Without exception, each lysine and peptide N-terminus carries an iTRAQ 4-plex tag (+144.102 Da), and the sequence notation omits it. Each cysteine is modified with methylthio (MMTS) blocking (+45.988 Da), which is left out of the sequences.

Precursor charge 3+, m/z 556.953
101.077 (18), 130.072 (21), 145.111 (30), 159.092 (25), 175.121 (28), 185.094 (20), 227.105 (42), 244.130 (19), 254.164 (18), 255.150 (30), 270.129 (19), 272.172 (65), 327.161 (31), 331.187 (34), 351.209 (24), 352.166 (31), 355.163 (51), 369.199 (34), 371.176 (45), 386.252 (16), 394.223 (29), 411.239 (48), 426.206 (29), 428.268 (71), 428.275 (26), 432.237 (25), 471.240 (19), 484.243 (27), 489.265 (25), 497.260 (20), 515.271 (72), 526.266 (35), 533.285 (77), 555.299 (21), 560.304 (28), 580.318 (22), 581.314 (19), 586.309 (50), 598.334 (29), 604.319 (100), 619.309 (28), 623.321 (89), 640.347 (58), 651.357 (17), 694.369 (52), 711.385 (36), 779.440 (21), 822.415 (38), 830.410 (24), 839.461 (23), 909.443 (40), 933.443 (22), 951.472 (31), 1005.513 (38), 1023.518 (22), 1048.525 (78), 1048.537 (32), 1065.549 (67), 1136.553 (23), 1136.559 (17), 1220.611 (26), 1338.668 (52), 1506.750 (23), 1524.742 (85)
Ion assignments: {"y1": 175.121, "y2": 272.172, "y3": 428.275, "y5": 640.347, "y6": 711.385, "y7": 839.461, "y9": 1065.549, "y10": 1136.559, "y11^2": 619.309, "y12": 1338.668, "b1": 331.187, "b2": 432.237, "b3": 533.285, "b4": 604.319, "b6": 830.410, "y3-NH3": 411.239, "y4-NH3": 526.266, "y5-NH3": 623.321, "y6-NH3": 694.369, "y7-NH3": 822.415, "y8-NH3": 951.472, "y9-NH3": 1048.525, "y11-NH3": 1220.611, "b3-H2O": 515.271, "b4-H2O": 586.309, "W immonium": 159.092}
Proposed peptide: WTTAPEQAPDRPR (confidence 99%)
PTMs: only the fixed ones; Chemical formula: C70[13C]3H113N22[15N]O22; Monoisotopic mass: 1667.8502 Da; Bond coverage: 10 of 12; Protein match: Argininosuccinate synthase (argG, A0A2W1KJF1); Neutral mass: 1667.837 Da; Order taken from the database: P5-E6, P9-D10

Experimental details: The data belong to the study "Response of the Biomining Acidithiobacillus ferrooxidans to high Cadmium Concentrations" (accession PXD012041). organism=Acidithiobacillus ferrooxidans ATCC 53993. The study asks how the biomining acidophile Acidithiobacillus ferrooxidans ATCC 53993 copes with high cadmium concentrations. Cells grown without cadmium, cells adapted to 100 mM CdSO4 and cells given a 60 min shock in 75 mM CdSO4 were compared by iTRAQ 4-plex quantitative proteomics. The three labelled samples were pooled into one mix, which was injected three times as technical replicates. Sample conditions: strain: ATCC 53993; material: cells; itraq mix: control (114), adapted to 100 mM CdSO4 (115), 60 min shock in 75 mM CdSO4 (116). The digest was prepared with trypsin. The mass spectrometer was TripleTOF 5600.